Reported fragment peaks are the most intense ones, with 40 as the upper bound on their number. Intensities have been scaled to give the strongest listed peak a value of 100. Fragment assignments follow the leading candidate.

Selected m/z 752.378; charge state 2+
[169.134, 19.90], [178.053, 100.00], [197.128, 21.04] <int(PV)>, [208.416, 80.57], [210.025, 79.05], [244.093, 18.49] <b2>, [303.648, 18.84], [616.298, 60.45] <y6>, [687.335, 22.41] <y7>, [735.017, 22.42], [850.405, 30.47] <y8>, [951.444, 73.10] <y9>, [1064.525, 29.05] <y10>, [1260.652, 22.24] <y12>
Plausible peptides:
  NEPVLTYAPGSAER (high, 90%)
Chemical formula: C65H102N18O23
Calculated mass: 1502.7365 Da
Intensity explained: 46%
Bonds covered: 6 of 13
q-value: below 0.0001
Source protein: L-glutamate gamma-semialdehyde dehydrogenase (RAM_13525, A0A9R0NV43)
Measured neutral mass: 1502.741 Da
Order not fixed by the main ion series: N1-E2, P3-V4, P9-R14

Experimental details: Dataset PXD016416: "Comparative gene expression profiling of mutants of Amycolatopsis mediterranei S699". Taxon: Amycolatopsis mediterranei S699. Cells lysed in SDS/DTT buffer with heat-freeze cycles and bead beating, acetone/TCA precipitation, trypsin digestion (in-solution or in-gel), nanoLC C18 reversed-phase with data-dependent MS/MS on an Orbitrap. Sample details: material: cells. Proteins were subjected to digestion with trypsin. Mass spectrometer used: Q Exactive.